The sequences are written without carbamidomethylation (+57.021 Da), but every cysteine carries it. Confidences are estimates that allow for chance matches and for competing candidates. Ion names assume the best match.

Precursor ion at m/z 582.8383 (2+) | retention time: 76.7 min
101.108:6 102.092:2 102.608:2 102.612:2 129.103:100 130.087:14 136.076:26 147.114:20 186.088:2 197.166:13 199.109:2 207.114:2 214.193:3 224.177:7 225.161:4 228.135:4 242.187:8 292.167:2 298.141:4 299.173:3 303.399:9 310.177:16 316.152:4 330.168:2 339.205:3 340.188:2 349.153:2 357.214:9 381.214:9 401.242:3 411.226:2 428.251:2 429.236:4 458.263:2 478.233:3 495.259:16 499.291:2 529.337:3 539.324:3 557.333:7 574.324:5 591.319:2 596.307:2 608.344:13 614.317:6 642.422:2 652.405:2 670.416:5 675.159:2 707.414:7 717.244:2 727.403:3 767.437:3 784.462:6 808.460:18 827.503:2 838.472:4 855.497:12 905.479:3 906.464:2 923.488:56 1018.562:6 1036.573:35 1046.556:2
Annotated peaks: y1-H2O 129.103, y8 923.488, y9 1036.573, imm. Y 136.076, y1 147.114, y7 808.460, y2 310.177, y4 495.259, y1-NH3 130.087, y5 608.344, b8 855.497, y3 381.214, b3 357.214, b2 242.187, y6 707.414, b5 557.333, b2-H2O 224.177, b7 784.462, a1 101.108, b9 1018.562, b6 670.416, precursor-NH3++ 574.324, int(LDTV) 429.236, int(DTV-H2O) 298.141, int(DTV) 316.152, int(IN) 228.135, b8-NH3 838.472, b2-NH3 225.161, a5 529.337, int(INA) 299.173, y4-NH3 478.233, b3-H2O 339.205, b5-H2O 539.324, b7-NH3 767.437, a2 214.193, y8-H2O 905.479, int(NA) 186.088, y8-NH3 906.464, int(NAY) 349.153, y2-H2O 292.167, a6 642.422, b4 458.263, int(LDT) 330.168, b8++ 428.251, b3-NH3 340.188, a8 827.503, y5-NH3 591.319, b6-H2O 652.405
Matches:
  KLDTVINAYK (99%)
Modifications: none
Theoretical neutral mass: 1163.6550 Da
Matched intensity: 89%
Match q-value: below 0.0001
Measured neutral mass: 1163.662 Da

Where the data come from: The origin of the sample is Drosophila melanogaster. Protease for the digest: trypsin. Peptide fragmentation: HCD.